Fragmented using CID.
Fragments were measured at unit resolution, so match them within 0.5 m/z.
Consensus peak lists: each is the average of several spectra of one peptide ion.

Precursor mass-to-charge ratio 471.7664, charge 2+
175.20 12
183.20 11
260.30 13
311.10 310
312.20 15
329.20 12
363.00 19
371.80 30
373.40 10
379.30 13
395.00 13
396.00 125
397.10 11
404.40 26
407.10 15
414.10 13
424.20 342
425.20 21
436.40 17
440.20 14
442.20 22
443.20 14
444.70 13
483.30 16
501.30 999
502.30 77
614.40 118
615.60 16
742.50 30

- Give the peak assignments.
  y4 (404.40) | y5 +P (501.30) | y6 +L (614.40) | y7 +Q (742.50) | y7^2 (371.80) | b4 (442.20) | b3-H2O (311.10) | b4-H2O (424.20) | y5 iso1 (502.30) | y6 iso1 (615.60)

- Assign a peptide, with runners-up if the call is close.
  EAQLPGSIK (99%)